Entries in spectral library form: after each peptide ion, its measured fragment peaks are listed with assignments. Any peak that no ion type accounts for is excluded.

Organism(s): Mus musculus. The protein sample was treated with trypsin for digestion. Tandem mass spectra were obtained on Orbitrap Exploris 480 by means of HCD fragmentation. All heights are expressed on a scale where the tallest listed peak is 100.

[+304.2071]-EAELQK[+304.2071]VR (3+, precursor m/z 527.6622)
158.0934,17 <y1-NH3>
175.1199,100 <y1>
305.2157,41 <tag ion>
434.2592,39 <b1>
474.3224,50 <y5^2+>
505.2971,31 <b2>
574.3632,26 <y7^2+>
634.3403,98 <b3>
654.3976,36 <b6^2+>
689.4667,18 <y3-NH3>
747.4242,26 <b4>
834.5526,11 <y4>
875.4852,9 <b5>
1076.6825,11 <y6>
1147.7178,27 <y7>
Certainty: 99%

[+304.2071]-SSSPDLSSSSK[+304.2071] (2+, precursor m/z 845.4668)
305.2163,38 <tag ion>
392.2488,40 <b1>
413.2045,8 <internal SPDL>
451.3226,41 <y1>
479.2810,32 <b2>
538.3184,27 <a3>
538.3552,34 <y2>
548.3029,14 <b3-H2O>
566.3145,56 <b3>
625.3876,39 <y3>
712.4207,37 <y4>
778.3951,100 <b5>
799.4525,49 <y5>
836.4618,22 <p-H2O^2+>
836.9655,32 <p-H2O^2+ 13C>
891.4810,38 <b6>
912.5383,63 <y6>
978.5119,22 <b7>
1047.5342,9 <b8-H2O>
1065.5442,12 <b8>
1124.6194,63 <y8>
1152.5806,8 <b9>
1211.6506,18 <y9>
1298.6824,18 <y10>
Certainty: 99%